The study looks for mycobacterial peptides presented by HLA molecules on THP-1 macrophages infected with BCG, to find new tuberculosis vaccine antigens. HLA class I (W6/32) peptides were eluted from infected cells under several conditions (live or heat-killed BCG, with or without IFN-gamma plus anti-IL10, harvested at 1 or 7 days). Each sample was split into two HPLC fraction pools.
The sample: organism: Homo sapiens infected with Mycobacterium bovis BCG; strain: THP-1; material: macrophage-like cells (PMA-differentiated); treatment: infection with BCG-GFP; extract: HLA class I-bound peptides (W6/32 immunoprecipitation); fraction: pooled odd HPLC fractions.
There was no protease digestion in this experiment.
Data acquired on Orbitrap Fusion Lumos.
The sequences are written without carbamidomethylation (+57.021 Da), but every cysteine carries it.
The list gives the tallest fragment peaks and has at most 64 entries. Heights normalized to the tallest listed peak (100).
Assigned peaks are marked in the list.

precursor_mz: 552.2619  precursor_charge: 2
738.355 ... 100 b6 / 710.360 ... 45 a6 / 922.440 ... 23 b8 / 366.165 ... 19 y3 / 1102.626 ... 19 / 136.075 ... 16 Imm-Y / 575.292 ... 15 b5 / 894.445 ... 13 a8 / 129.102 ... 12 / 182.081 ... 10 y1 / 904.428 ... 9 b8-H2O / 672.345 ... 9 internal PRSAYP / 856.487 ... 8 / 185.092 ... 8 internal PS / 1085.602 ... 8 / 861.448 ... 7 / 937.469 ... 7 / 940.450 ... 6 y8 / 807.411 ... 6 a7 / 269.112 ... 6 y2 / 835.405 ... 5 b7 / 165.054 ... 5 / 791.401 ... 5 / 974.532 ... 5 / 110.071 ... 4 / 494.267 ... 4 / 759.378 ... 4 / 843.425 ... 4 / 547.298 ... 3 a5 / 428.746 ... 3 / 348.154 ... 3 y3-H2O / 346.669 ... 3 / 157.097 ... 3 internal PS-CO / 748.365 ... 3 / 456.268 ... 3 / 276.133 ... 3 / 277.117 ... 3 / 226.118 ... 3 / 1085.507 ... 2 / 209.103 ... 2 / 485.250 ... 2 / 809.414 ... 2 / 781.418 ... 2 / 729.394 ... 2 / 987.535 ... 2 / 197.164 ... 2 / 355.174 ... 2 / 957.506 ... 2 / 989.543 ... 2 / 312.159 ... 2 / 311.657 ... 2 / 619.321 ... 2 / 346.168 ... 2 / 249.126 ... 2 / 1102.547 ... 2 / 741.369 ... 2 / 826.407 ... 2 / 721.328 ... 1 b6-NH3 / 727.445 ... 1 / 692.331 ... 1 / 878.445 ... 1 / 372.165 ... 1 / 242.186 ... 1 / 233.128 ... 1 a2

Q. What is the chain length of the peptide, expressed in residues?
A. Number of residues: 9.

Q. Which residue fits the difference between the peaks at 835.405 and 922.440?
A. The distance between the peaks is 87.035, which fits the residue mass of serine (S), 87.032.

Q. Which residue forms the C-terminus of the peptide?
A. Tyrosine, Y.

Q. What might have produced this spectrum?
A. YPRSAYPSY, 0.99
Looks chimeric with: KLLENMNKL/2 at m/z 551.82, with b2 242.19, y5 619.32, b6 729.39, y6 748.37, y7 861.45, y8 974.53